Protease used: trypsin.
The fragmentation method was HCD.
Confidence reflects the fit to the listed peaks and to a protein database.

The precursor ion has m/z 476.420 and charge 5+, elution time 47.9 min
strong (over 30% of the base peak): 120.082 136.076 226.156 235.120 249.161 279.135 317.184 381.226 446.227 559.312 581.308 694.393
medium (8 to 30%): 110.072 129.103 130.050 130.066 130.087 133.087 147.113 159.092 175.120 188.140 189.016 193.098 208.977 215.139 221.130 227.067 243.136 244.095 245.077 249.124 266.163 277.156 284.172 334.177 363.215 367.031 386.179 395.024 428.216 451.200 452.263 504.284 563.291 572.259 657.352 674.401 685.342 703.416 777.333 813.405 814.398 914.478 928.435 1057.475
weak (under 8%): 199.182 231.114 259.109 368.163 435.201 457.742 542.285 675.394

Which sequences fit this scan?
  NDRWIQDEMEFGYIEAPHK - 0.90

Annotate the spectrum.
110.072 Imm-H; 120.082 Imm-F; 129.103 y1-H2O; 130.087 y1-NH3; 136.076 Imm-Y; 147.113 y1; 159.092 Imm-W; 215.139 internal-IE-CO; 227.067 internal-DE-H2O; 235.120 internal-PH; 243.136 internal-IE; 244.095 internal-QD; 245.077 internal-DE; 249.161 internal-YI-CO; 266.163 y2-H2O; 277.156 internal-YI; 284.172 y2; 334.177 internal-GYI; 363.215 y3-H2O; 368.163 internal-FGY; 381.226 y3; 386.179 b3; 435.201 internal-EAPH; 452.263 y4; 457.742 y8 2+; 563.291 y5-H2O; 572.259 b4; 581.308 y5; 657.352 a5; 685.342 b5; 694.393 y6; 813.405 b6; 914.478 y8; 928.435 b7; 1057.475 b8

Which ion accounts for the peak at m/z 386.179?
For m/z 386.179, the assignment is b3: the first 3 residues (NDR), charge 1+.

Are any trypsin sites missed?
After R3; 1 in total.

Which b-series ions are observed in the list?
b3, b4, b5, b6, b7 and b8.